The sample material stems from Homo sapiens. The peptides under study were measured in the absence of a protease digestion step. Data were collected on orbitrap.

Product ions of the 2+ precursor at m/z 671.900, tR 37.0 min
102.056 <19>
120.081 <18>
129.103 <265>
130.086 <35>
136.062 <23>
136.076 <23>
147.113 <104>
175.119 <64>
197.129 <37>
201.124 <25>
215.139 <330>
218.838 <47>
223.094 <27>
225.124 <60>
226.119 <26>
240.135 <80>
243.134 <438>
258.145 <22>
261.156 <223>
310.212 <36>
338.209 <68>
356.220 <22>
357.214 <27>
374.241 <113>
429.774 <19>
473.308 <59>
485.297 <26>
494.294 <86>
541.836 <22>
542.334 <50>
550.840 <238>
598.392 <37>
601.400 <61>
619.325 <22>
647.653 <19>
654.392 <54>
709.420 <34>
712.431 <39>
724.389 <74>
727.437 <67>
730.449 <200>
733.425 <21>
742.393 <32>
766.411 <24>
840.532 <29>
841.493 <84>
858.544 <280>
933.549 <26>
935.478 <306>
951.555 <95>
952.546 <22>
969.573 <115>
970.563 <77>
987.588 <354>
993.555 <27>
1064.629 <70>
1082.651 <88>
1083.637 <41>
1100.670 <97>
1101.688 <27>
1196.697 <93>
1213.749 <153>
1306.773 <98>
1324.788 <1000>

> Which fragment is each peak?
[(102.056, "a(1)"), (129.103, "y(1)-H2O"), (130.086, "y(1)-NH3"), (147.113, "y(1)"), (215.139, "a(2)"), (225.124, "b(2)-H2O"), (240.135, "int EK-H2O"), (243.134, "b(2)"), (258.145, "int EK"), (261.156, "y(2)"), (338.209, "b(3)-H2O"), (356.220, "b(3)"), (357.214, "y(3)-NH3"), (374.241, "y(3)"), (429.774, "y(7)++"), (473.308, "y(4)"), (485.297, "y(8)-H2O++"), (494.294, "y(8)++"), (541.836, "b(9)++"), (542.334, "y(9)-NH3++"), (550.840, "y(9)++"), (601.400, "y(5)"), (712.431, "y(6)-H2O"), (724.389, "b(6)-H2O"), (730.449, "y(6)"), (742.393, "b(6)"), (840.532, "y(7)-H2O"), (858.544, "y(7)"), (951.555, "b(8)-H2O"), (952.546, "b(8)-NH3"), (969.573, "b(8)"), (970.563, "y(8)-NH3"), (987.588, "y(8)"), (1064.629, "b(9)-H2O"), (1082.651, "b(9)"), (1083.637, "y(9)-NH3"), (1100.670, "y(9)"), (1196.697, "b(10)"), (1213.749, "y(10)")]

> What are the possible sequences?
1) ELIEKEKVLNK, 0.99

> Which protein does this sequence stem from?
Centromere protein F (CENPF, P49454), residues 328 to 338.

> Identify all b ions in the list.
b2, b3, b6, b8, b9 and b10.